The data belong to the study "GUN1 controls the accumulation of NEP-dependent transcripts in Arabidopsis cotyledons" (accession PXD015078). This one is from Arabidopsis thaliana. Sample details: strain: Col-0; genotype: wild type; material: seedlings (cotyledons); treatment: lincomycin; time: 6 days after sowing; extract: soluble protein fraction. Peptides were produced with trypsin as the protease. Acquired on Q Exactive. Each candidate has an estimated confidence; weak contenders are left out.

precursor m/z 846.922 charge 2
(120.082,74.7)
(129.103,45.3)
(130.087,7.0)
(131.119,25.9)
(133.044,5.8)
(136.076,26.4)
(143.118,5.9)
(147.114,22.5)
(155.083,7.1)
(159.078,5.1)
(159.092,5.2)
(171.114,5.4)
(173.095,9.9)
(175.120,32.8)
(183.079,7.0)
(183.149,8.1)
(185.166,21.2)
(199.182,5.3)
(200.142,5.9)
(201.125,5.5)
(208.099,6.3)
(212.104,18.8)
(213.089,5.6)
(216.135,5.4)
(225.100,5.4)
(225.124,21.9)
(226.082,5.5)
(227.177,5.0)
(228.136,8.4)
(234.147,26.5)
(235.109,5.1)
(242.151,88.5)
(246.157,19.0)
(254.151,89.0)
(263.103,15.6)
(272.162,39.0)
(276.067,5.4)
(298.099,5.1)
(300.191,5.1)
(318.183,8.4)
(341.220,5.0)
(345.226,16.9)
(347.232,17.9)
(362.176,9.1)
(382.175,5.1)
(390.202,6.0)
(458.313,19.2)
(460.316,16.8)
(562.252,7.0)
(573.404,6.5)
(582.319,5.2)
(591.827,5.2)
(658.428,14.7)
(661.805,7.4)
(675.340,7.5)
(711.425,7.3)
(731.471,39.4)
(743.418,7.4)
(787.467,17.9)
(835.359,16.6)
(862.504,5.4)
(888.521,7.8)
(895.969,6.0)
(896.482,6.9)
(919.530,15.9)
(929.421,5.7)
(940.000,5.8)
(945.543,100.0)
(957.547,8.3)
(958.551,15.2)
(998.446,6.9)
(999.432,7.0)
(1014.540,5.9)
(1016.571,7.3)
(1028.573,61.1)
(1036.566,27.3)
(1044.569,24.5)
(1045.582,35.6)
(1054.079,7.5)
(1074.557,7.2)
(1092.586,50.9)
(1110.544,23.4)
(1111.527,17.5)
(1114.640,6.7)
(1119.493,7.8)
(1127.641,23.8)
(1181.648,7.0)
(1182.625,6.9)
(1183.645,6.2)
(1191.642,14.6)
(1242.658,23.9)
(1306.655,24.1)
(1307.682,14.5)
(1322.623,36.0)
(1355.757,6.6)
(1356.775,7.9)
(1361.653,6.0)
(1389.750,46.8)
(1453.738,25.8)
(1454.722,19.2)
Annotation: 129.103 -> y1-H2O, 130.087 -> y1-NH3, 133.044 -> immonium C(cam), 136.076 -> immonium Y, 147.114 -> y1, 159.078 -> b2, 254.151 -> b3-H2O, 272.162 -> b3, 390.202 -> y4, 562.252 -> y6, 582.319 -> b6, 661.805 -> y12(2+), 675.340 -> y7, 835.359 -> y8, 998.446 -> y9, 1111.527 -> y10, 1322.623 -> y12
Potential peptides:
- GTLVPNLYC[Carbamidomethyl]IGDAN[Deamidated]GK: medium
Measured neutral mass: 1691.829 Da